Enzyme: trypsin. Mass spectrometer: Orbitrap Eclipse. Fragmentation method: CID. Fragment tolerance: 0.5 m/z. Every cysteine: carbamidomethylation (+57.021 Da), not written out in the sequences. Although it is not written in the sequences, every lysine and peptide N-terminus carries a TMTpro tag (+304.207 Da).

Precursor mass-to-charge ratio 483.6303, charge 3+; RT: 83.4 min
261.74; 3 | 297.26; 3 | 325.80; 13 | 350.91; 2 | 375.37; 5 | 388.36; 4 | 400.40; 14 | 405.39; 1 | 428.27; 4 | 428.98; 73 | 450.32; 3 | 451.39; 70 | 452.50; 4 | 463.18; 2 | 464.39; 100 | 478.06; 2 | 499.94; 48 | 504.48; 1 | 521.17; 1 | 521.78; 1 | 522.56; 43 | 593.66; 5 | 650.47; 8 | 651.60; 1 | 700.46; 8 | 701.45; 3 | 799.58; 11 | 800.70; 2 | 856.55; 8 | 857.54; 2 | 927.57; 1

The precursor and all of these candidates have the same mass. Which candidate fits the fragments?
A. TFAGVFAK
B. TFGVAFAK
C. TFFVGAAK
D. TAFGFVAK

It is C, TFFVGAAK. Compare the matched b and y ions: 4 for A, 4 for B, 12 for C and 4 for D.

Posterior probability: 0.99
Interpreted peaks: 261.74 y2^2; 297.26 y3^2; 325.80 y4^2; 375.37 y5^2; 400.40 b4^2; 428.98 b5^2; 451.39 y1; 452.50 y1 iso1; 464.39 b6^2; 499.94 b7^2; 522.56 y7^2 or y2; 650.47 y4; 651.60 y4 iso1; 700.46 b3; 701.45 b3 iso1; 799.58 b4; 800.70 b4 iso1; 856.55 b5; 857.54 b5 iso1; 927.57 b6